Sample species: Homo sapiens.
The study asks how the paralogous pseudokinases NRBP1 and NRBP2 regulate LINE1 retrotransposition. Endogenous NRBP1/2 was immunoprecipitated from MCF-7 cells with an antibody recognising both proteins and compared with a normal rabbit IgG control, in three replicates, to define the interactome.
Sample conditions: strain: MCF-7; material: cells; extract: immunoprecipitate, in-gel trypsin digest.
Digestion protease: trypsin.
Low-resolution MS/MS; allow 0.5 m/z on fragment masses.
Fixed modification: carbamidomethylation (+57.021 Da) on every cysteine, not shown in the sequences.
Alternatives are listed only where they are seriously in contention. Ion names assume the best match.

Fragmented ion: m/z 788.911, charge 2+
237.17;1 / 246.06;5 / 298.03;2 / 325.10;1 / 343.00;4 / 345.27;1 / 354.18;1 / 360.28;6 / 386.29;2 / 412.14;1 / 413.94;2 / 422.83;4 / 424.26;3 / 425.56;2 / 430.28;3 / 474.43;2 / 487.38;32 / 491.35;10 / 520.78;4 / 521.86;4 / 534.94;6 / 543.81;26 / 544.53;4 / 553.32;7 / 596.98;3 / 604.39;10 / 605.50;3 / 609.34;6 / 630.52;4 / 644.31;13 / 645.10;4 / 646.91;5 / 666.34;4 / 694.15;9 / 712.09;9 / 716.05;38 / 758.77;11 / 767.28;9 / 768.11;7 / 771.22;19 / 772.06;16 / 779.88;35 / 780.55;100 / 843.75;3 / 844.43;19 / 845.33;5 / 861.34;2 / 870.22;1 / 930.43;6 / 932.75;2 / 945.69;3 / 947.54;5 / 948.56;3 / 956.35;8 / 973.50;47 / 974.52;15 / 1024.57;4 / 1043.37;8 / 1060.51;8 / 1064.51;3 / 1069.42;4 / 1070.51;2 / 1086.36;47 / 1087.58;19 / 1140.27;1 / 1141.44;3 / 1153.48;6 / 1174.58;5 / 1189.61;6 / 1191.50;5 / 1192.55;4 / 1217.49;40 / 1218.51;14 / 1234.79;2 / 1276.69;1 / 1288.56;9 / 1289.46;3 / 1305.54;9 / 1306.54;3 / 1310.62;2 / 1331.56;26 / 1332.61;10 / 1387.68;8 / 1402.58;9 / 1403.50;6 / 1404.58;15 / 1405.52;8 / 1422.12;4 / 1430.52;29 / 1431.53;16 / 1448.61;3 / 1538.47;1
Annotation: [(246.06, "y2"), (360.28, "y3"), (424.26, "b3"), (487.38, "b7++"), (491.35, "y4"), (543.81, "b8++"), (553.32, "b4"), (604.39, "y5"), (605.50, "y5 iso1"), (712.09, "y11++"), (716.05, "b5 or b11++"), (779.88, "precursor-H2O++"), (844.43, "b6"), (845.33, "b6 iso1"), (956.35, "b7-NH3"), (973.50, "b7"), (974.52, "b7 iso1"), (1024.57, "y8"), (1069.42, "b8-NH3"), (1070.51, "b8-NH3 iso1"), (1086.36, "b8"), (1153.48, "y9"), (1189.61, "a9"), (1217.49, "b9"), (1218.51, "b9 iso1"), (1331.56, "b10"), (1332.61, "b10 iso1"), (1402.58, "a11"), (1404.58, "y11-H2O"), (1405.52, "y11-H2O iso1"), (1430.52, "b11"), (1431.53, "b11 iso1")]
What it could be:
#1 (+26)-QLREYQELMNVK - 90%
Calculated mass: 1575.8079 Da
Share of listed intensity explained: 57%
Cleavages seen: 9 of 11
Protein match: Keratin, type II cytoskeletal 8 (KRT8, P05787)
Taxon: Homo sapiens
Observed mass: 1575.807 Da
Order not shown by the fragments: L2-R3, Y5-Q6